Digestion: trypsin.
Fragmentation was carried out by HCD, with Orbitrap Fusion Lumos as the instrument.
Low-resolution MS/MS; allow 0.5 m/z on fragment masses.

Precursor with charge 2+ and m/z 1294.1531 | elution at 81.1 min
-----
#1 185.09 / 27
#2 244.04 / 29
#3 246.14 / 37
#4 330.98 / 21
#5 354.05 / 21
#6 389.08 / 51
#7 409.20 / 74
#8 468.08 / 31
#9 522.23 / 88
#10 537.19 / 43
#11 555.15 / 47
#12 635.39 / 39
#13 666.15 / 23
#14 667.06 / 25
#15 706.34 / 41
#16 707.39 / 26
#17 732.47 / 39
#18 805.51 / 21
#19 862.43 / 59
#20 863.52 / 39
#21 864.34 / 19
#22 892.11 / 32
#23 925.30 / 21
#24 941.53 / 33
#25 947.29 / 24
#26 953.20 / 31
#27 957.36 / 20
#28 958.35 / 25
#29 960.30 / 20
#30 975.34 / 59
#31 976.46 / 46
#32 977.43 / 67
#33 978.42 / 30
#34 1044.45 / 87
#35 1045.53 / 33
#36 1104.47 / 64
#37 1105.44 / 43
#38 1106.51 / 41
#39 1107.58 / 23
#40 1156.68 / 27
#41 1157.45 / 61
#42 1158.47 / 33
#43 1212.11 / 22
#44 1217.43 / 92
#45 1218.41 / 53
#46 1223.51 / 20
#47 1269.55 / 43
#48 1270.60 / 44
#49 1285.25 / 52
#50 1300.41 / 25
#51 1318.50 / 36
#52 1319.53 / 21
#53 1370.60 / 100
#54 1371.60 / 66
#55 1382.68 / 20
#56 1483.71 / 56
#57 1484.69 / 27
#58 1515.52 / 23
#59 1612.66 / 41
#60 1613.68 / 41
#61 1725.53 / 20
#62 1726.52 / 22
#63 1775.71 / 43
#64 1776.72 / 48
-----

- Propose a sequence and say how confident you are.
  [Gln->pyro-Glu]-QLENSEKYEITYEDGVAILYVK [90%]

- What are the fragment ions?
  y2: 246.14
b3: 354.05
y3: 409.20
b4: 468.08
y4: 522.23
b5-18: 537.19
b5: 555.15
y5 or y11(2+): 635.39
b6-18: 666.15
b6-17: 667.06
y6: 706.34
y7: 805.51
y8: 862.43
y8 13C: 863.52
b16(2+): 941.53
a8: 947.29
b8-18: 957.36
b8-17: 958.35
b8: 975.34
b8 13C: 976.46
y9: 977.43
y9 13C: 978.42
b9: 1104.47
b9 13C: 1105.44
b21-18(2+): 1212.11
b10: 1217.43
b10 13C: 1218.41
y11: 1269.55
prec-18(2+): 1285.25
b11-18: 1300.41
b11: 1318.50
b11 13C: 1319.53
y12: 1370.60
y12 13C: 1371.60
y13: 1483.71
y13 13C: 1484.69
y14: 1612.66
y14 13C: 1613.68
b14: 1725.53
b14 13C: 1726.52
y15: 1775.71
y15 13C: 1776.72

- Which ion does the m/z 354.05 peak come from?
  The signal at m/z 354.05 is annotated b3: the first 3 residues (QLE), charge 1+.

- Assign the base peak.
  The annotation at m/z 1370.60 is y12, which stands for the last 12 residues (TYEDGVAILYVK), charge 1+.

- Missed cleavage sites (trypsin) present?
  Cleavage was missed after K7, for a total of 1.